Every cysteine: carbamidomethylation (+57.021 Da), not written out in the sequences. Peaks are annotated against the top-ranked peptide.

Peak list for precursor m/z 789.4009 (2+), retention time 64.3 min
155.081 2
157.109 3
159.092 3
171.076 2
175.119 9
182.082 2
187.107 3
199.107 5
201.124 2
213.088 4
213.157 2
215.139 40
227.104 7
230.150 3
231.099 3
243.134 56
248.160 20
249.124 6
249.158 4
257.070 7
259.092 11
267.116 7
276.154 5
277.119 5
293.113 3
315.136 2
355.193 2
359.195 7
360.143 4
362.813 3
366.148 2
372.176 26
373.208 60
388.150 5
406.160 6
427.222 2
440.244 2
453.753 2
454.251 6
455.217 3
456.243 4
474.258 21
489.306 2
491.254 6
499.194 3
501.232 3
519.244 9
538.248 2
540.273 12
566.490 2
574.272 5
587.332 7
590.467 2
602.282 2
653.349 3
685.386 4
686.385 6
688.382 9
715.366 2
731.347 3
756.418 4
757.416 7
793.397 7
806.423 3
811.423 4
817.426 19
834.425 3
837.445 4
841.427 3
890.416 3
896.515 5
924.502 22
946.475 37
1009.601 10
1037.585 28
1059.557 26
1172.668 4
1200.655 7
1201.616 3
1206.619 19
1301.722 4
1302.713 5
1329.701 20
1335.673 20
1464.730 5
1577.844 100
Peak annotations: y2 at 276.15, y3 at 373.21, y4 at 474.26, y5 at 587.33, y6 at 688.38, y7 at 817.43, y8 at 946.48, y9 at 1059.56, y10 at 1206.62, y11 at 1335.67, y12 at 1464.73, b2 at 243.13, b3 at 372.18, b4 at 519.24, b7 at 890.42, y3-H2O at 355.19, y4-H2O at 456.24, b4-H2O at 501.23, a2 at 215.14, int(TP) at 199.11, int(ET-H2O) at 213.09, int(PE) at 227.10, int(ET) at 231.10, int(EF-CO) at 249.12, int(EE) at 259.09, int(EF) at 277.12, int(EET) at 360.14, int(EEF-H2O) at 388.15, int(EEF) at 406.16
Candidate: IEEFLEETLTPEK
ID confidence: high
Runners-up: none
Theoretical neutral mass: 1576.7872 Da
Precursor mass error: +0.0 ppm
Cleavages seen: 11 of 12
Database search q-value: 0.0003
Source protein: Chloride intracellular channel protein 5 (CLIC5, Q9NZA1)
Residues: 247-259
Precursor neutral mass: 1576.787 Da
Residues whose order the peaks leave open: E12-K13

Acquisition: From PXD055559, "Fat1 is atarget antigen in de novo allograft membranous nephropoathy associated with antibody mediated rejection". Source organism: Homo sapiens. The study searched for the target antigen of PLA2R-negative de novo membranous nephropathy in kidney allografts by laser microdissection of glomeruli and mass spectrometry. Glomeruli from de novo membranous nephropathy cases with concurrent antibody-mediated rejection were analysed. Sample conditions: material: kidney allograft glomeruli (laser-microdissected, FFPE). Digestion was done with trypsin. Note that the instrument was Q Exactive.